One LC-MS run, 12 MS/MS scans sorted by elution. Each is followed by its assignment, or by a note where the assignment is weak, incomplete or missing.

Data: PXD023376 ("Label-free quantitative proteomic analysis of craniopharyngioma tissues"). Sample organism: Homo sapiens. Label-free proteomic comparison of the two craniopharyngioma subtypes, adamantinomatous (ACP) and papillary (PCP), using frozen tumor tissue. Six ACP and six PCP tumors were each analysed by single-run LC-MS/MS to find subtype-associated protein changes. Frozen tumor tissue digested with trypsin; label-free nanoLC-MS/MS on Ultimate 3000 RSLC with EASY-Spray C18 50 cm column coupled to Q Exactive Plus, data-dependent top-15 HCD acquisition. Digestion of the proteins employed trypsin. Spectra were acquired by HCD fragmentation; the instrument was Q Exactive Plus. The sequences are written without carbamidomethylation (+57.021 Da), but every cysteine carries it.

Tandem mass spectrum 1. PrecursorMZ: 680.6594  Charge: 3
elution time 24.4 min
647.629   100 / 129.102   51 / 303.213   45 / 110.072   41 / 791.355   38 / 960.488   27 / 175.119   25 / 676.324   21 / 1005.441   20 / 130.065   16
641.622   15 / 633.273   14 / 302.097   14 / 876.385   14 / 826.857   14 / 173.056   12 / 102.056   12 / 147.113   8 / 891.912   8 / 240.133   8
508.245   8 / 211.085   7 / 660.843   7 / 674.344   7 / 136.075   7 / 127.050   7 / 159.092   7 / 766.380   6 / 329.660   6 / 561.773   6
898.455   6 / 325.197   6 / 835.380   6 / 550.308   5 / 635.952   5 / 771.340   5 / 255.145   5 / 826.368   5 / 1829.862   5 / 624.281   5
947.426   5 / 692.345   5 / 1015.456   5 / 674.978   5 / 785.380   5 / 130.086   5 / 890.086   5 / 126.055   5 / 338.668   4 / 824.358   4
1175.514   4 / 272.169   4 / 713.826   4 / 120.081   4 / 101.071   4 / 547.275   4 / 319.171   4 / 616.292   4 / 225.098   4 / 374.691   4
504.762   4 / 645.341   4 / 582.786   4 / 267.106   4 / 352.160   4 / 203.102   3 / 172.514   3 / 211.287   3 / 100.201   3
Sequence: KEIQN[Deamidated]GNLHESDSESVPR
Confidence: 95%
Mods: deamidation on N5
From protein: Kinectin (KTN1, Q86UP2)
What each peak is:
mz,ion
101.071,Imm-Q
102.056,Imm-E
110.072,Imm-H
175.119,y1
240.133,b2-H2O
255.145,y2-NH3
272.169,y2
582.786,b10^2+
674.344,y6
674.978,prec-NH3^3+
676.324,y12-H2O^2+
713.826,y13^2+
771.340,y14^2+
785.380,b7
826.368,b15-H2O^2+
826.857,b15-NH3^2+
835.380,b15^2+
876.385,b16-NH3^2+
891.912,y16^2+
898.455,b8
947.426,y17-H2O^2+
1005.441,y9

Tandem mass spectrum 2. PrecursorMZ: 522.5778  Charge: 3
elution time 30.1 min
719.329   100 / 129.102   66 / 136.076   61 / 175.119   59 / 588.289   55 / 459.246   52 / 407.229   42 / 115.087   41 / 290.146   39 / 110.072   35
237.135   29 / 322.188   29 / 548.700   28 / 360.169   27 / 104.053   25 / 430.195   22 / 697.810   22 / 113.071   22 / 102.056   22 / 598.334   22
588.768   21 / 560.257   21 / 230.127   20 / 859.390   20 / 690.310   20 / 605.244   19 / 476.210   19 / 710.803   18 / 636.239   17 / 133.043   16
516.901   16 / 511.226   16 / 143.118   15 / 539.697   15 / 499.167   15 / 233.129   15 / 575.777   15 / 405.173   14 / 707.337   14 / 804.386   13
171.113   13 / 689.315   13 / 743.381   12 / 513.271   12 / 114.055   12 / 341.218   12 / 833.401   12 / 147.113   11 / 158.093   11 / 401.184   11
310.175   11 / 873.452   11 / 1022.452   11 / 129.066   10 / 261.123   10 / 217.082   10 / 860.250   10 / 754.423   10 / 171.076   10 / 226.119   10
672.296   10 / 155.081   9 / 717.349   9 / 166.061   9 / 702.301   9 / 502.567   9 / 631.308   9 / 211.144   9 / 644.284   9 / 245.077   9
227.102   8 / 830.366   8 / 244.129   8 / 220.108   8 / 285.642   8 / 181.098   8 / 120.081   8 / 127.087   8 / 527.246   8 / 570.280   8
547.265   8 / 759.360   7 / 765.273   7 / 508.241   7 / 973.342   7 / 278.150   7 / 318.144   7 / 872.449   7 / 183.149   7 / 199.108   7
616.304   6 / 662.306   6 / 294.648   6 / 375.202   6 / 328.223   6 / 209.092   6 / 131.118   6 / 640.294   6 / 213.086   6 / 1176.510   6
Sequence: KDEGPYRMEHFR isolated at M+1
Confidence: 90%
Mods: none
From protein: Pro-opiomelanocortin (POMC, P01189)
What each peak is:
mz,ion
102.056,Imm-E
104.053,Imm-M
110.072,Imm-H
114.055,b2-NH3^2+
120.081,Imm-F
136.076,Imm-Y
158.093,y1-NH3
175.119,y1
226.119,b2-H2O
227.102,b2-NH3
230.127,y3^2+
244.129,b2
285.642,y4-H2O^2+
294.648,y4^2+
318.144,GPY internal
322.188,y2
360.169,y5^2+
430.195,b4
459.246,y3
527.246,b5
570.280,y4-H2O
588.289,y4
672.296,b6-H2O
690.310,b6
702.301,y5-NH3
719.329,y5

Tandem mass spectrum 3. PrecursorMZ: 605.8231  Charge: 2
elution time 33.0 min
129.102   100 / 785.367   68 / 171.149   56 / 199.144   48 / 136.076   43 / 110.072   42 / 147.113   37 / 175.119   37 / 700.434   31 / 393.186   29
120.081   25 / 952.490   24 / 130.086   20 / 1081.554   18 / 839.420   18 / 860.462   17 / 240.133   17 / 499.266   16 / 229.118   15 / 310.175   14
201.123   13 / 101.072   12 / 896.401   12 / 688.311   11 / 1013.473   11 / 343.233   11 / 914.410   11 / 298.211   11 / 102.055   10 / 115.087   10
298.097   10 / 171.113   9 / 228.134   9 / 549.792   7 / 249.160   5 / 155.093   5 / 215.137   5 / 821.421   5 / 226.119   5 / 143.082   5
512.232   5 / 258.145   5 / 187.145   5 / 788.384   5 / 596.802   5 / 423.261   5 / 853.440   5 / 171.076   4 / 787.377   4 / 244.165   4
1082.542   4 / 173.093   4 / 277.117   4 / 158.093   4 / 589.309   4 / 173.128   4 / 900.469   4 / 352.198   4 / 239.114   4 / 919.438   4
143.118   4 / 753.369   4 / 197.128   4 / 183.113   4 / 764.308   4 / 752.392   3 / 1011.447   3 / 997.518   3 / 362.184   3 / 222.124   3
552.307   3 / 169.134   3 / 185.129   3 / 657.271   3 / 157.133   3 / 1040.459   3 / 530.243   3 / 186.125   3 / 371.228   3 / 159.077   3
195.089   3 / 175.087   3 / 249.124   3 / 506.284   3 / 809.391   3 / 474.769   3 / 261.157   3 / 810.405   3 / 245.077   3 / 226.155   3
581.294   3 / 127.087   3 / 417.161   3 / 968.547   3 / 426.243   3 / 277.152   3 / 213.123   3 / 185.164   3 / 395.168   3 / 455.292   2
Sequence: KELSAEELYK isolated at M+1
Confidence: 99%
Mods: none
From protein: Eukaryotic translation initiation factor 4 gamma 3 (EIF4G3, O43432)
What each peak is:
mz,ion
102.055,Imm-E
129.102,y1-H2O
130.086,y1-NH3
136.076,Imm-Y
147.113,y1
240.133,b2-H2O
258.145,b2
310.175,y2
343.233,a3
371.228,b3
417.161,SAEE internal
423.261,y3
552.307,y4
596.802,prec-NH3^2+
752.392,y6
787.377,b7
788.384,b7 isotope
839.420,y7
900.469,b8
952.490,y8
1081.554,y9

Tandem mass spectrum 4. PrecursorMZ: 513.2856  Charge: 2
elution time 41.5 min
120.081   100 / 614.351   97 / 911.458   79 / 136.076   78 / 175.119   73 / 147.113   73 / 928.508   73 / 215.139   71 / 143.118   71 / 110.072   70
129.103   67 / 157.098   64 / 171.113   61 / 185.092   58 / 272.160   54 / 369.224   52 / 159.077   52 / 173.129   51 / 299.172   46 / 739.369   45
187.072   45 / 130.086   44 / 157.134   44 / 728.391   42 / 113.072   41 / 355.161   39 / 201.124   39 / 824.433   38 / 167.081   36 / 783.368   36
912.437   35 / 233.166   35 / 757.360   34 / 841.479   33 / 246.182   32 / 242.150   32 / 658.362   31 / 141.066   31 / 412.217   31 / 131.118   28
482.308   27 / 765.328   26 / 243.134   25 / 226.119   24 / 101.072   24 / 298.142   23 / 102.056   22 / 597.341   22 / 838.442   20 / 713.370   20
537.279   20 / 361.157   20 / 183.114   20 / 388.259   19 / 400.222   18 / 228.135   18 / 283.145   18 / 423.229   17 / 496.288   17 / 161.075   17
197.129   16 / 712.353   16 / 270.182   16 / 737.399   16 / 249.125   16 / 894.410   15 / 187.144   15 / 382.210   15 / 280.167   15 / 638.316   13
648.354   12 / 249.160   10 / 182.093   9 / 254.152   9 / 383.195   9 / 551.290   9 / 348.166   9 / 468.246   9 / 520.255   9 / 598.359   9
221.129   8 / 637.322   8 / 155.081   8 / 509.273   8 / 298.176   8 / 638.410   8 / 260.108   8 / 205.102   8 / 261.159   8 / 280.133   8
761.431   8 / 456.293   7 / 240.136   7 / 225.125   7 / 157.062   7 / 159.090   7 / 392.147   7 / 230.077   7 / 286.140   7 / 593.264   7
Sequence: PSLNPEQLK
Confidence: 99%
Mods: none
From protein: Protein kinase C and casein kinase substrate in neurons protein 2 (PACSIN2, Q9UNF0)
What each peak is:
mz,ion
101.072,Imm-Q
102.056,Imm-E
129.103,y1-H2O
130.086,y1-NH3
147.113,y1
157.098,a2
167.081,b2-H2O
185.092,b2
270.182,a3
280.167,b3-H2O
298.176,b3
355.161,PEQ internal
388.259,y3
412.217,b4
468.246,PEQL internal
509.273,b5
614.351,y5
638.316,b6
728.391,y6
841.479,y7
928.508,y8

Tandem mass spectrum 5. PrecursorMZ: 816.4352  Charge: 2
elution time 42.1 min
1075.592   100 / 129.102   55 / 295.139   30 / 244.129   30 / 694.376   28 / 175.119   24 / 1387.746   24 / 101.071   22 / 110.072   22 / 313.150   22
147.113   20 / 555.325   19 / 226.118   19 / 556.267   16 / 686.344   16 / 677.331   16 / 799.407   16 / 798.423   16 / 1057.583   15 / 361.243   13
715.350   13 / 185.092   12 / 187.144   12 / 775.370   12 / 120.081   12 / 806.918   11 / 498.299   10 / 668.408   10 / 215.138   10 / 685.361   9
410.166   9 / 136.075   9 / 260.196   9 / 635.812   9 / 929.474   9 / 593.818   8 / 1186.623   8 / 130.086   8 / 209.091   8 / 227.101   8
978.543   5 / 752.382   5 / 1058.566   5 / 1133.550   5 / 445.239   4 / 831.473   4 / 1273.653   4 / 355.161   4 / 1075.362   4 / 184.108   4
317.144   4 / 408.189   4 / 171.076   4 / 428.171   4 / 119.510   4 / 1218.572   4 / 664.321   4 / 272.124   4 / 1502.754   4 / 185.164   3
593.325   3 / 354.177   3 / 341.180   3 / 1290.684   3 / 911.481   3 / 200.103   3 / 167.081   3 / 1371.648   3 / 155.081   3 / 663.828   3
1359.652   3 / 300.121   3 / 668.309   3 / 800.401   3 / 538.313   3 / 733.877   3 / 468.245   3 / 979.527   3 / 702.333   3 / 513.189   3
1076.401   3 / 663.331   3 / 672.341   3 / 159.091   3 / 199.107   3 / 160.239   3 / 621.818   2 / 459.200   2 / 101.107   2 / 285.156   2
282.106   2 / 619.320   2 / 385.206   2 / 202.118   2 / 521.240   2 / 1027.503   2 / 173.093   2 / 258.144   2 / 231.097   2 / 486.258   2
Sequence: KDPSQPFYLGHTIK isolated at M+1
Confidence: 99%
Mods: none
From protein: C1GALT1-specific chaperone 1 (C1GALT1C1, Q96EU7)
What each peak is:
mz,ion
101.071,Imm-Q
101.107,a1
110.072,Imm-H
120.081,Imm-F
129.102,y1-H2O
130.086,y1-NH3
136.075,Imm-Y
147.113,y1
167.081,PS-H2O internal
185.092,PS internal
187.144,TI-CO internal
215.138,TI internal
226.118,b2-H2O
227.101,b2-NH3
244.129,b2
260.196,y2
282.106,DPS-H2O internal
295.139,PSQ-H2O internal
300.121,DPS internal
313.150,PSQ internal
341.180,b3
361.243,y3
408.189,PFY internal
498.299,y4
555.325,y5
556.267,b5
593.325,y10-H2O^2+
593.818,y10-NH3^2+
635.812,b11^2+
668.408,y6
677.331,b12-H2O^2+
685.361,y12-H2O^2+
686.344,b12^2+
694.376,y12^2+
715.350,PFYLGH internal
733.877,b13-H2O^2+
800.401,b7
806.918,prec-H2O^2+
831.473,y7
978.543,y8
1057.583,y9-H2O
1058.566,y9-NH3
1075.592,y9
1133.550,b10
1186.623,y10-NH3
1273.653,y11-NH3
1290.684,y11
1371.648,b12
1387.746,y12
1502.754,y13

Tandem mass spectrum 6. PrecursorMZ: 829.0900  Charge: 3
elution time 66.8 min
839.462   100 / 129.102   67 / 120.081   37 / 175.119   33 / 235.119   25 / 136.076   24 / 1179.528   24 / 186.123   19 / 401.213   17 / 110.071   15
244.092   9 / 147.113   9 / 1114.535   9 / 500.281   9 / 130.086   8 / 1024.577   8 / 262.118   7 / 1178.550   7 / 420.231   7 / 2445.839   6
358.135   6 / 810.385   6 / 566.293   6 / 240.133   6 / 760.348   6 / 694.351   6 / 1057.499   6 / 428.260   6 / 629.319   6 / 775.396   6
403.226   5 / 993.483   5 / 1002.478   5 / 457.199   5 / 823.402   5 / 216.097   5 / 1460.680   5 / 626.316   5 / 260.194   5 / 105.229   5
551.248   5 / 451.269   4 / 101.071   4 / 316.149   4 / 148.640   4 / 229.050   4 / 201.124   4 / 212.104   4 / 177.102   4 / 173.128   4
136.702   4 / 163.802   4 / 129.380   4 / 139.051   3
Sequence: KQDTGETIELTEDGKPLEVPER isolated at M+1
Confidence: 90%
Mods: none
From protein: Vesicular glutamate transporter 2 (SLC17A6, Q9P2U8)
What each peak is:
mz,ion
101.071,Imm-Q
120.081,b2-H2O^2+
175.119,y1
186.123,GK internal
216.097,QD-CO internal
240.133,b2-NH3
244.092,QD internal
401.213,y3
420.231,y7^2+
500.281,y4
626.316,y11-NH3^2+
629.319,y5
760.348,b7
823.402,b15^2+
839.462,y7
1002.478,b9
1024.577,y9
1114.535,y20^2+
1460.680,b13

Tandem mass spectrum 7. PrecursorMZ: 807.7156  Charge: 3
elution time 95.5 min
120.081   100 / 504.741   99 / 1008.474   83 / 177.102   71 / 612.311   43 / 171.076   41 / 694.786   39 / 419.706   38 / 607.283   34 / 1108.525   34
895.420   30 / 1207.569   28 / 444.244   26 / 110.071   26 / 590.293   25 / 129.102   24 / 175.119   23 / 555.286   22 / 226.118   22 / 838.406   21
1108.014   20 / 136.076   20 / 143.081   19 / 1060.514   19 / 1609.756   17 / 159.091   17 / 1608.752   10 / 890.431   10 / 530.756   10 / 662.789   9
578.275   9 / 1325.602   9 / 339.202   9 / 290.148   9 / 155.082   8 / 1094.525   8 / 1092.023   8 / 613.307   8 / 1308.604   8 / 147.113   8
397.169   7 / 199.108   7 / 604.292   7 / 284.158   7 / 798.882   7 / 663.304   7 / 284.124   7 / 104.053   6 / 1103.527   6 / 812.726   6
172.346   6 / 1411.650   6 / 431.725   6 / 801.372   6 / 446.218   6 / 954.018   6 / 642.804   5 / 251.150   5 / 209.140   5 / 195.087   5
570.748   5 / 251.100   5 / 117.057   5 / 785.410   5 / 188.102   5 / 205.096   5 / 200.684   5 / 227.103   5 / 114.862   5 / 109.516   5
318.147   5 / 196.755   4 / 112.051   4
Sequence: no reliable match

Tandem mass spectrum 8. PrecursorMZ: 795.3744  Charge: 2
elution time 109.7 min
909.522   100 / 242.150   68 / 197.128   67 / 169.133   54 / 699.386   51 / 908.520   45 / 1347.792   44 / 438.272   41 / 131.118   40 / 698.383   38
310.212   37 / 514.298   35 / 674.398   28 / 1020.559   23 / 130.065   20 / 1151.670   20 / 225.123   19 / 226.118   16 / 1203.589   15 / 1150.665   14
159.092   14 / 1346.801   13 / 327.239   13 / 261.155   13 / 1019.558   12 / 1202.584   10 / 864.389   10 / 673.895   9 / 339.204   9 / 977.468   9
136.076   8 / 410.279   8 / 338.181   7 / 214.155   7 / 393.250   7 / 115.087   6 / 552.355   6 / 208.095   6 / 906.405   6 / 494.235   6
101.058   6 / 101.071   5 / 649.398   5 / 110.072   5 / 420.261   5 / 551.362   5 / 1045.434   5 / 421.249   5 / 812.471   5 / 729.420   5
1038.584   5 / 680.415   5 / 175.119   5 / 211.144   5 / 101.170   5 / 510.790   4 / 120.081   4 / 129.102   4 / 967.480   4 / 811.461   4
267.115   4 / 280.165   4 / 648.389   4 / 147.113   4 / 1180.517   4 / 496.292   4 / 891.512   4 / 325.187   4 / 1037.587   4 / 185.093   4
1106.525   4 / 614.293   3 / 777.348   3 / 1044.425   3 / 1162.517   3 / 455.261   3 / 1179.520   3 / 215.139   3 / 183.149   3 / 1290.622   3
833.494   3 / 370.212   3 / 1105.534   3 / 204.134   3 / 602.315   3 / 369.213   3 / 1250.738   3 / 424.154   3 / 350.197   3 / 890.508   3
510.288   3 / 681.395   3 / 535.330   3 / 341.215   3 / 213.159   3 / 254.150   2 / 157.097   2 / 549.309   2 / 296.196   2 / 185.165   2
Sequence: NWSPQLSYFEYR
Confidence: 70%
Not ruled out: none of these (prob. 30%)
What each peak is:
mz,ion
101.071,Imm-Q
120.081,Imm-F
136.076,Imm-Y
159.092,Imm-W
175.119,y1
338.181,y2
614.293,y4
777.348,y5
864.389,y6
977.468,y7
1105.534,y8
1202.584,y9
1203.589,y9 isotope

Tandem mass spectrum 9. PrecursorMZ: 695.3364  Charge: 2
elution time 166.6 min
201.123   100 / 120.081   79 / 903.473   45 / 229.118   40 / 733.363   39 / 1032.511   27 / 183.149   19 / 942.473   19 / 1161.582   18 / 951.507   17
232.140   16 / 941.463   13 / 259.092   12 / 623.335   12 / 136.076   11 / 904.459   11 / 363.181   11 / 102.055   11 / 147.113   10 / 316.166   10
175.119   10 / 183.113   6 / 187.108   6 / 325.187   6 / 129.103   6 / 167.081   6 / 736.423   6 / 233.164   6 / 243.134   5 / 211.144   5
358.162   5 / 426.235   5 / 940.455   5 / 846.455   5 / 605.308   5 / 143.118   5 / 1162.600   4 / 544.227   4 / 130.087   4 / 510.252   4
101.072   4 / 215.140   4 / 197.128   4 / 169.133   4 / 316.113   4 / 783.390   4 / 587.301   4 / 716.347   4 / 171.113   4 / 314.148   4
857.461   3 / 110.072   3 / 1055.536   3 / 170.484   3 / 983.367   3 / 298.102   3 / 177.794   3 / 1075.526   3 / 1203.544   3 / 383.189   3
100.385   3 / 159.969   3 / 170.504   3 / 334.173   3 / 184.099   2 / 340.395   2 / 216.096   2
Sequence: DLEEGIQT[Formyl]LMGR
Confidence: 90%
Mods: formylation on T8
What each peak is:
mz,ion
101.072,Imm-Q
102.055,Imm-E
143.118,GI-CO internal
171.113,GI internal
175.119,y1
201.123,a2
215.140,LE-CO internal
229.118,b2
232.140,y2
243.134,LE internal
259.092,EE internal
298.102,EEG-H2O internal
316.113,EEG internal
358.162,b3
363.181,y3
544.227,b5
587.301,y5-H2O
605.308,y5
733.363,y6
846.455,y7
903.473,y8
1032.511,y9

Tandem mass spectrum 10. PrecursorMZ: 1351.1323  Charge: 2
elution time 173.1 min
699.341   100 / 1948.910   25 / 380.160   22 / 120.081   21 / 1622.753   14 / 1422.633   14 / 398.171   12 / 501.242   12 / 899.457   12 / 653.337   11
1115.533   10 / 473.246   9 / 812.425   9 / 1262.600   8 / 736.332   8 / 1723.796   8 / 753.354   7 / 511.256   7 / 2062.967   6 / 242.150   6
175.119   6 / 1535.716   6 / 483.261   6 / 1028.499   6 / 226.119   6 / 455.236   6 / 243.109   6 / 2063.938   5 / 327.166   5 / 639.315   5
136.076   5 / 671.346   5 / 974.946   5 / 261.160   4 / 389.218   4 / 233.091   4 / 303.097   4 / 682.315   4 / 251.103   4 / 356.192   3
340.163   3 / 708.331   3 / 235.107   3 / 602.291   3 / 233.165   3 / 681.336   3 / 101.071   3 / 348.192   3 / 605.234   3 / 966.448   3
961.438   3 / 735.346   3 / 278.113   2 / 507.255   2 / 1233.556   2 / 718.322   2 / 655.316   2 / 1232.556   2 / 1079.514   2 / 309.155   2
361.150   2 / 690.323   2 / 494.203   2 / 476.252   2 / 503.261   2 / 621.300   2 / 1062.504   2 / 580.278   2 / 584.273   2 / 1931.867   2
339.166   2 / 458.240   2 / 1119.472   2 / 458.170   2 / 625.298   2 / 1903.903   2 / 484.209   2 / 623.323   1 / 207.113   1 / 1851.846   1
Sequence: YSFLQNPQTSLCFSESIPTPS[Formyl]NR
Confidence: 60%
Not ruled out: YSFLQNPQTSLCFSESIPT[Formyl]PSNR (prob. 25%); none of these (prob. 15%)
Positional isomers that this scan does not fully resolve.
What each peak is for the leading candidate:
mz,ion
101.071,Imm-Q
120.081,Imm-F
136.076,Imm-Y
175.119,y1
207.113,SF-CO internal
226.119,PQ internal
233.091,b2-H2O
233.165,FL-CO internal
235.107,SF internal
242.150,LQ internal
243.109,QN internal
251.103,b2
261.160,FL internal
309.155,PQT-H2O internal
327.166,PQT internal
340.163,QNP internal
348.192,SFL internal
356.192,LQN internal
380.160,b3-H2O
389.218,FLQ internal
398.171,b3
476.252,SFLQ internal
483.261,a4
484.209,y4-NH3
501.242,y4
503.261,FLQN internal
511.256,b4
584.273,y5-H2O
602.291,y5
621.300,b5-H2O
639.315,b5
681.336,y6-H2O
682.315,y6-NH3
699.341,y6
735.346,b6-H2O
736.332,b6-NH3
753.354,b6
812.425,y7
899.457,y8
961.438,b8-NH3
966.448,y17-NH3^2+
974.946,y17^2+
1028.499,y9
1079.514,b9
1115.533,y10
1262.600,y11
1422.633,y12
1535.716,y13
1622.753,y14
1723.796,y15
1851.846,y16
1931.867,y17-NH3
1948.910,y17
2062.967,y18

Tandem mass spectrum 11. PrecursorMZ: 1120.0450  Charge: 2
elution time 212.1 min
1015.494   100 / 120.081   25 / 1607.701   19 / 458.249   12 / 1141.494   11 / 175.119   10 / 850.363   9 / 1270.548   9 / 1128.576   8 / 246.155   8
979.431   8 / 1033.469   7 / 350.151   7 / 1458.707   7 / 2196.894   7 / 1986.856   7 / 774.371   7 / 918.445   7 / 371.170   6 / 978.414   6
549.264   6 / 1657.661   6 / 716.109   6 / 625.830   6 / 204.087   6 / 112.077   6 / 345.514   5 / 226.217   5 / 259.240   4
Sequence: MAFLDTTGCLIPPAYEPWR isolated at M+1
Confidence: 90%
Mods: only the fixed ones
From protein: Syntaxin-binding protein 5 (STXBP5, Q5T5C0)
What each peak is:
mz,ion
120.081,Imm-F
175.119,y1
350.151,b3
458.249,y3
918.445,y7
1015.494,y8
1128.576,y9
1458.707,y12

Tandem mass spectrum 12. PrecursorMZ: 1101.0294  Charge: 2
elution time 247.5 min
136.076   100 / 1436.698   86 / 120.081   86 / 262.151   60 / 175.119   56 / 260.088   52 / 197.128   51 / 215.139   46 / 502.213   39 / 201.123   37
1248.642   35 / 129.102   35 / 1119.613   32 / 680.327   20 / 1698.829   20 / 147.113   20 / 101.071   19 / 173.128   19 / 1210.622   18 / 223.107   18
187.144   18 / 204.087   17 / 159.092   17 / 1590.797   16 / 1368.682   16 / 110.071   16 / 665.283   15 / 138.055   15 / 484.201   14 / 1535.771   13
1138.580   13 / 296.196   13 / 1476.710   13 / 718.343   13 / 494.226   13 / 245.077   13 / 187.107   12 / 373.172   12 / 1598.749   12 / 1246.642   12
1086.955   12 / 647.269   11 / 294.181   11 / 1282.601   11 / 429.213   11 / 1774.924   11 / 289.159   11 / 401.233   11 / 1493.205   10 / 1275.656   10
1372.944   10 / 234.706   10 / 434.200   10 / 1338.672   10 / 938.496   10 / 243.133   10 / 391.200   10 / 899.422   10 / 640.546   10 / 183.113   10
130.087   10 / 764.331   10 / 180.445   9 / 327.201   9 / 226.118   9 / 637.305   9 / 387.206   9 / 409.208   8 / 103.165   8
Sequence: SGDLEYVGMEGGIVLSVESMK isolated at M+1
Confidence: 99%
Mods: none
From protein: C1GALT1-specific chaperone 1 (C1GALT1C1, Q96EU7)
What each peak is:
mz,ion
129.102,y1-H2O
130.087,y1-NH3
136.076,Imm-Y
147.113,y1
260.088,b3
327.201,GGIV internal
373.172,b4
484.201,b5-H2O
494.226,y4
502.213,b5
647.269,b6-H2O
665.283,b6
680.327,y6
764.331,b7
1119.613,y11
1248.642,y12
1436.698,y14
1535.771,y15
1698.829,y16